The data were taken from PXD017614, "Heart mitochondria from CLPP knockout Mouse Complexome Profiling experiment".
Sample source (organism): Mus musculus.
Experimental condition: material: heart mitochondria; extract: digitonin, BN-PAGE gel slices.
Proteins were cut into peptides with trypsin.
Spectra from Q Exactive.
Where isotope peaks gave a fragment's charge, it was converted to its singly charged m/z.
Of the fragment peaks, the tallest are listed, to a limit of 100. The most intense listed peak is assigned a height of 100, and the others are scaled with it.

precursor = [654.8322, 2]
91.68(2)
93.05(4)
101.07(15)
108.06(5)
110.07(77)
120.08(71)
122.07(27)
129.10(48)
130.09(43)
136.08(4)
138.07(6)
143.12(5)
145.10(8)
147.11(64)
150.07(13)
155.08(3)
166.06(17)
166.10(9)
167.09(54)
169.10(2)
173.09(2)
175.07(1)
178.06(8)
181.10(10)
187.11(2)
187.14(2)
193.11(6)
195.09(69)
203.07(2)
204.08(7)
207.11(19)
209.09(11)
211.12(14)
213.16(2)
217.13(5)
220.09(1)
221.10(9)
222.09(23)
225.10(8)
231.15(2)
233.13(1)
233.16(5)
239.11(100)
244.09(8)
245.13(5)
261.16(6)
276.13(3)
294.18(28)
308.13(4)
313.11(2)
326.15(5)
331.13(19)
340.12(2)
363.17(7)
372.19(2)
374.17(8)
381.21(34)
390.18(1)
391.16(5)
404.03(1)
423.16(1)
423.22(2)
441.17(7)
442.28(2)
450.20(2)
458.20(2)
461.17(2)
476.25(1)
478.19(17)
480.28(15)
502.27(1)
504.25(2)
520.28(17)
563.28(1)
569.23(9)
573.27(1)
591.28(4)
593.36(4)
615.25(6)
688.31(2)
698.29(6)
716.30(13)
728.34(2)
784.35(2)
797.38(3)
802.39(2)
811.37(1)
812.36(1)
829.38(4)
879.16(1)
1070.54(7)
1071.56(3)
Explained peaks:
147.11  y1
294.18  y2
381.21  y3
480.28  y4
593.36  y5
1070.54  y9
239.11  b2
326.15  b3
441.17  b4
569.23  b5
716.30  b6
829.38  b7
129.10  y1-H2O
130.09  y1-NH3
221.10  b2-H2O
308.13  b3-H2O
423.16  b4-H2O
698.29  b6-H2O
811.37  b7-H2O
812.36  b7-NH3
573.27  b10-NH3^2
211.12  a2
169.10  internal VS-H2O
175.07  internal SD-CO
187.11  internal VS
203.07  internal SD
213.16  internal LV
225.10  internal HS
233.16  internal FL-CO
244.09  internal DQ
261.16  internal FL
276.13  internal QF
313.11  internal SDQ-H2O
331.13  internal SDQ
340.12  internal HSD
391.16  internal DQF
478.19  internal SDQF
504.25  internal DQFL
101.07  Q immonium
110.07  H immonium
120.08  F immonium
Possible sequences: {"THSDQFLVSFK": 0.99}
Modified residues: none | Calculated monoisotopic mass: 1307.6510 Da | Mass error: -0.9 ppm | Taxon: Mus musculus | Neutral mass: 1307.650 Da